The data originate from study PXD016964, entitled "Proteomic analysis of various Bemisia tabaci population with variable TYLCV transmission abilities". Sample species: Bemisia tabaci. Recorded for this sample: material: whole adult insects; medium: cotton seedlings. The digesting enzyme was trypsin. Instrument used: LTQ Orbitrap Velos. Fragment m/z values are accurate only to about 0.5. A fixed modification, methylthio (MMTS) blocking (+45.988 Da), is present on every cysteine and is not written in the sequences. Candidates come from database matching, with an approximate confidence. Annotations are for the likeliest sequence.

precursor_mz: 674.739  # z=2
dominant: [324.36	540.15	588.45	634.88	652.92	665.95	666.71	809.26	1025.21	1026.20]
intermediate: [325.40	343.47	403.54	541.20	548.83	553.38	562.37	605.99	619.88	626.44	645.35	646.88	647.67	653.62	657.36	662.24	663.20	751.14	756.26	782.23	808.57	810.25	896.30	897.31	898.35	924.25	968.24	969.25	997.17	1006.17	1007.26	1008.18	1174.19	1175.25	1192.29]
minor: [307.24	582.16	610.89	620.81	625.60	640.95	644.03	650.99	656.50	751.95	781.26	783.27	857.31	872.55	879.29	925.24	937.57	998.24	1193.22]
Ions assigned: 324.36: y2 | 540.15: y4 | 756.26: y6 | 857.31: y7 | 1006.17: y8 | 1192.29: y10 | 809.26: b7 | 896.30: b8 | 1025.21: b9 | 662.24: b6-H2O | 663.20: b6-NH3 | 879.29: b8-NH3 | 781.26: a7 | 665.95: precursor-H2O++ | 541.20: y4 iso1 | 810.25: b7 iso1 | 1026.20: b9 iso1 | 1193.22: y10 iso1
Leading candidate: RGECTSESECR (confidence 99%)
Modified residues: only the fixed ones
Theoretical neutral mass: 1347.4676 Da
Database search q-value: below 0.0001
Order taken from the database: G2-E3, S6-E7, C10-R11